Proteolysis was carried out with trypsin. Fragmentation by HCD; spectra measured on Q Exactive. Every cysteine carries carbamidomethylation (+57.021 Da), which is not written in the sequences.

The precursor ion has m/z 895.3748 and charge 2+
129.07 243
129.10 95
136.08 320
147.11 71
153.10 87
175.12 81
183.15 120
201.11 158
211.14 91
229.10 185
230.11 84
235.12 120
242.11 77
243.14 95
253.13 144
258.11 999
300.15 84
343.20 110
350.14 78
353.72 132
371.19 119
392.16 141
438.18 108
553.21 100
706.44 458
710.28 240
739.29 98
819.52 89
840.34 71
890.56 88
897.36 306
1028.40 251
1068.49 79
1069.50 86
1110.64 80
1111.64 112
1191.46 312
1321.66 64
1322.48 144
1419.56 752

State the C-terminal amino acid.
It is lysine (K).

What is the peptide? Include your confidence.
AGELPMYMGTWDCMK
Est. probability: 99%
Not ruled out: -

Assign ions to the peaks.
m/z 147.11: y1
m/z 438.18: y3
m/z 553.21: y4
m/z 739.29: y5
m/z 840.34: y6
m/z 897.36: y7
m/z 1028.40: y8
m/z 1191.46: y9
m/z 1419.56: y11
m/z 710.28: y11(2+)
m/z 129.07: b2
m/z 258.11: b3
m/z 371.19: b4
m/z 129.10: y1-H2O
m/z 230.11: a3
m/z 343.20: a4
m/z 183.15: internal LP-CO
m/z 201.11: internal PM-CO
m/z 211.14: internal LP
m/z 229.10: internal PM
m/z 243.14: internal EL
m/z 300.15: internal GEL
m/z 392.16: internal PMY
m/z 136.08: imm Y

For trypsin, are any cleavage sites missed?
It has none.

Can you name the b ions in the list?
b2, b3 and b4.